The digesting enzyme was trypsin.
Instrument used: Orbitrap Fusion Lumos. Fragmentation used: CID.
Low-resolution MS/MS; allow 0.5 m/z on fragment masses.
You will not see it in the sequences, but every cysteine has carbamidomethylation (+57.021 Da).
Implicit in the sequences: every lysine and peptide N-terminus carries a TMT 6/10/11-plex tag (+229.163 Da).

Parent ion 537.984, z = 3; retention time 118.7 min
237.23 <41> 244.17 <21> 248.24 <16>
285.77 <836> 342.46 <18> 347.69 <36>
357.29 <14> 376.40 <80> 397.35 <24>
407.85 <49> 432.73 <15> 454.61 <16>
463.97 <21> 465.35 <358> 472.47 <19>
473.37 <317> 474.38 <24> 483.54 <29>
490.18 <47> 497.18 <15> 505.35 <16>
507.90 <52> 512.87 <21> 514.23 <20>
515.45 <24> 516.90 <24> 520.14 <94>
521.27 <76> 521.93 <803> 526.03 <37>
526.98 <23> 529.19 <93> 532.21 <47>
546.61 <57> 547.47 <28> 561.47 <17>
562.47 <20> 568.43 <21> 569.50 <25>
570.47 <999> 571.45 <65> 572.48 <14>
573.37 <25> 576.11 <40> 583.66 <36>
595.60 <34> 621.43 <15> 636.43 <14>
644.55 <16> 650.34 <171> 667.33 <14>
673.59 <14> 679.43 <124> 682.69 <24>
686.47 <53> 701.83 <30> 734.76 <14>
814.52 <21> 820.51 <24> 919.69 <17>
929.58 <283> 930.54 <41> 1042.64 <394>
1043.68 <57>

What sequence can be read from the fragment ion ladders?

The precursor has m/z 537.984 and charge 3+, which gives a neutral mass of 1610.930 Da.

y series read C-terminus first; origin at water plus a proton (19.018):
y1 376.40: +357.38 = K(+229.16)
y2 473.37: +96.97 = P
y3 570.47: +97.10 = P
The whole peptide (MH+) lies 1041.47 above the last y ion, matching residues left unassigned

Here is the b series, read from the N-terminus and starting from a proton (1.007):
b 573.37: +572.36 = residues left unassigned
b 686.47: +113.10 = L/I
b 814.52: +128.05 = Q
b 929.58: +115.06 = D
b 1042.64: +113.06 = L/I
Delta (MH+ - H2O - last b): 551.29 = residues left unassigned

Combined: (572.36 Da)LQDLPPK. These steps give only the mass of each gap. Mass does not tell L from I, so L stands for either.

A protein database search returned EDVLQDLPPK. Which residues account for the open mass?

572.36 = (+229.16)-EDV (calculated 572.301)
Its calculated mass is 1610.929 Da, and the precursor gives 1610.930.

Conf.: 99%
Ions assigned: 570.47: y3, 285.77: y3++, 521.93: b7++, 1042.64: b7, 465.35: b6++, 473.37: y2, 929.58: b6, 520.14: y7++, 376.40: y1, 571.45: y3 13C, 1043.68: b7 13C, 686.47: b4, 407.85: b5++, 930.54: b6 13C, 237.23: y2++, 573.37: b3, 814.52: b5, 463.97: y6++, 512.87: b7-H2O++